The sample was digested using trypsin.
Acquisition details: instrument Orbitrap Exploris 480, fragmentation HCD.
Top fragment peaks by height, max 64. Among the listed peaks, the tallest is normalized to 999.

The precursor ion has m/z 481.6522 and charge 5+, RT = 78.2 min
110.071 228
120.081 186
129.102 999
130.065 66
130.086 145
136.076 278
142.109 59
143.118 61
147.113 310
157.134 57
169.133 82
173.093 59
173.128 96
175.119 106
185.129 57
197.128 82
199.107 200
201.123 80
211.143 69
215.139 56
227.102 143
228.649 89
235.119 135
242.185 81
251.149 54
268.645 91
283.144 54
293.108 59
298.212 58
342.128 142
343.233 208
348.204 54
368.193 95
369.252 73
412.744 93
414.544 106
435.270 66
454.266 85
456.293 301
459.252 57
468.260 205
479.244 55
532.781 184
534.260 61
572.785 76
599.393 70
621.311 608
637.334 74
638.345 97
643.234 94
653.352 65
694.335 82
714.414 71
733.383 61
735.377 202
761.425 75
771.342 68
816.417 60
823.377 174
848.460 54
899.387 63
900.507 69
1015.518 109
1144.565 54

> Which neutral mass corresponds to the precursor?
The m/z less the proton mass (1.00728), all multiplied by 5, is 2403.225 Da.

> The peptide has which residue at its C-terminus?
The residue is lysine (K).

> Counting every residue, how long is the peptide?
20 amino acid residues.

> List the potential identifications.
IKPHLMSQEVPEDWDKQPVK - near certain

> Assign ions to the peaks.
y1 at 147.113; y3 at 343.233; y5 at 599.393; y6 at 714.414; y8 at 1015.518; y9 at 1144.565; y9 2+ at 572.785; y10 2+ at 621.311; y10 3+ at 414.544; b2 at 242.185; b8 2+ at 468.260; b9 2+ at 532.781; y1-H2O at 129.102; y1-NH3 at 130.086; y4-NH3 at 454.266; b8-H2O 2+ at 459.252; internal-PED at 342.128; internal-PHL at 348.204; internal-PHLM at 479.244; internal-PEDWD at 643.234; internal-PHLMSQ at 694.335; imm(H) at 110.071

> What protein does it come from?
Protein disulfide-isomerase (P4hb, P09103), residues 353 to 372.

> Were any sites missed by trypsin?
1, C-terminal to K16.

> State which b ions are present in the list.
b2, b8 and b9.